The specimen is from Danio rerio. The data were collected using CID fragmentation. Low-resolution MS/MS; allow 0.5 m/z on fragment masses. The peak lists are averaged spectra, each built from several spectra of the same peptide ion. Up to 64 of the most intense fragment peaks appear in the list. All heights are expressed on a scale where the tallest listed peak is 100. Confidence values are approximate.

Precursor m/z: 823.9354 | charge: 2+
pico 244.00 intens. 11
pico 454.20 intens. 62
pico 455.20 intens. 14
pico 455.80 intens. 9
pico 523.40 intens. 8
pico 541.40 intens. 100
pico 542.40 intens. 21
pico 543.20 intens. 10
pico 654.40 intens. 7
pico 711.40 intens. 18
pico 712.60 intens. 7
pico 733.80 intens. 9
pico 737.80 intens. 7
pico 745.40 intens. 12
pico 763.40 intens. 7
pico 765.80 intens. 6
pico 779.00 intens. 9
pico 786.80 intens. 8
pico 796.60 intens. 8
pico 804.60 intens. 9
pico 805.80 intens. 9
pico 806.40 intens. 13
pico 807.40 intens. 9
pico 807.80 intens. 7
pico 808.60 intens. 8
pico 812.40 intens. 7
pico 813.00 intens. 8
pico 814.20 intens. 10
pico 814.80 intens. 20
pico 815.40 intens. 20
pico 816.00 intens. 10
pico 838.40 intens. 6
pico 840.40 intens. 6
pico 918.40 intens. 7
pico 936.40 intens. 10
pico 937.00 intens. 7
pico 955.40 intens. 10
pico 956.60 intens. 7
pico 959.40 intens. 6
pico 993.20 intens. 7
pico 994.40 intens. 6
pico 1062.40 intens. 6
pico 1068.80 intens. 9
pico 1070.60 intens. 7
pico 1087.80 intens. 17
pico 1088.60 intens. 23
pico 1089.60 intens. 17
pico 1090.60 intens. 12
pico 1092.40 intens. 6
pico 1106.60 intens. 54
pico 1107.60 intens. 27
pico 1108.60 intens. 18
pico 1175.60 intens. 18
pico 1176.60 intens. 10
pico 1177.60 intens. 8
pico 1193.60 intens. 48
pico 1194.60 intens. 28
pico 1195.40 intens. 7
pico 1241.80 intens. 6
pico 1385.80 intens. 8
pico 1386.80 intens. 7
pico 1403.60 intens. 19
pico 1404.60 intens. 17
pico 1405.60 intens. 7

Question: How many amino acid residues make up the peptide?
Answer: The peptide has 16 residues.

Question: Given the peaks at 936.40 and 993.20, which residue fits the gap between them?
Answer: Subtraction gives 56.80, which matches the residue mass of glycine (G) (57.02).

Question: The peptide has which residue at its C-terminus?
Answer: K, lysine.

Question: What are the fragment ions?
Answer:
244.00 b3 or y2
454.20 y4
455.20 y4 13C
523.40 y5-H2O
541.40 y5
542.40 y5 13C
654.40 y6
711.40 y7
712.60 y7 13C
814.80 precursor-H2O 2+
840.40 y8
918.40 b9-H2O
936.40 b9
955.40 y9
956.60 y9 13C
993.20 b10
1088.60 b11-H2O
1089.60 b11-H2O 13C
1106.60 b11
1107.60 b11 13C
1175.60 b12-H2O
1176.60 b12-H2O 13C
1193.60 b12
1194.60 b12 13C
1403.60 y13 or b14

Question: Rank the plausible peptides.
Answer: AATYTALDEGLSPLPK (confidence 0.99)

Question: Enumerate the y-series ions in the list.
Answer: y4, y5, y6, y7, y8 and y9.

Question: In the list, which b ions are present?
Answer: b9, b10, b11 and b12.

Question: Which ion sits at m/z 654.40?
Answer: m/z 654.40 = y6; the last 6 residues (LSPLPK), charge 1+.

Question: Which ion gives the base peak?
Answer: That peak, m/z 541.40, is y5: the last 5 residues (SPLPK), charge 1+.